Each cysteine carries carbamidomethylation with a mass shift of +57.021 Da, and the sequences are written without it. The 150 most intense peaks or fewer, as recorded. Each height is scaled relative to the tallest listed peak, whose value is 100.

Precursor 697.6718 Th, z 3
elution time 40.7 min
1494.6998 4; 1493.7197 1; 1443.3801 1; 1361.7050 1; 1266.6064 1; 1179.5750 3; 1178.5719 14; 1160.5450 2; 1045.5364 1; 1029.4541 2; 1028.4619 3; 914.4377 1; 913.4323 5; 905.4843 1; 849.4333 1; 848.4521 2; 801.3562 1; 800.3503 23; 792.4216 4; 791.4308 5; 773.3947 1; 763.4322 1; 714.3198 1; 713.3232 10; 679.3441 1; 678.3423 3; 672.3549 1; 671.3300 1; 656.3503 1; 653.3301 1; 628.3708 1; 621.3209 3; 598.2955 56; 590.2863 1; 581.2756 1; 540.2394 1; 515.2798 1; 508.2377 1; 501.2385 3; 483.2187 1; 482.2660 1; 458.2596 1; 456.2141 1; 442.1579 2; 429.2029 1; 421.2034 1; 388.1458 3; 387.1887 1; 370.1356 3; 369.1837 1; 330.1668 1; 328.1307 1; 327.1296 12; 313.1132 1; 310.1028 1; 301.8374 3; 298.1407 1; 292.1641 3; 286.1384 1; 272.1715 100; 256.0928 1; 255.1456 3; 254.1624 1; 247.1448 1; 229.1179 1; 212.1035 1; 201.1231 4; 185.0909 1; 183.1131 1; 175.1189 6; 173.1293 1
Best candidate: YKESLGLGGGTDLSDPNDPR - 99%
Elemental formula: C88H139N25O34; Theoretical neutral mass: 2089.9916 Da; Source protein: Rho GDP-dissociation inhibitor (SMACR_04679, A0A8S8ZS16); Protein positions: 42-61; Protein's organism: Sordaria macrospora; Order not shown by the fragments: Y1-K2, G10-T11, N17-D18
Identified fragments: y1 = 175.1189, y2 = 272.1715, y4 = 501.2385, y5 = 598.2955, y6 = 713.3232, y7 = 800.3503, y8 = 913.4323, y9 = 1028.4619, b2 = 292.1641, b3 = 421.2034, b4 = 508.2377, b5 = 621.3209, b6 = 678.3423, b7 = 791.4308, b8 = 848.4521, b9 = 905.4843, b12 = 1178.5719, b15 = 1493.7197, y2-H2O = 254.1624, y2-NH3 = 255.1456, y3-H2O = 369.1837, y5-NH3 = 581.2756, b11-H2O = 1045.5364, b12-H2O = 1160.5450, a7 = 763.4322, int(SL-CO) = 173.1293, int(SL-H2O) = 183.1131, int(SL) = 201.1231, int(PN) = 212.1035, int(DL) = 229.1179, int(DPN) = 327.1296, int(ESL) = 330.1668, int(ESLG) = 387.1887, int(DPND) = 442.1579, int(KESL) = 458.2596, int(DPN) 13C = 328.1307, b6 13C = 679.3441, y6 13C = 714.3198, y7 13C = 801.3562, y8 13C = 914.4377, b12 13C = 1179.5750

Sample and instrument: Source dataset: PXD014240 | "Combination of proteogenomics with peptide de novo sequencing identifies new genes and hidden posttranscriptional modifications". Sample: Sordaria macrospora. Digested with trypsin.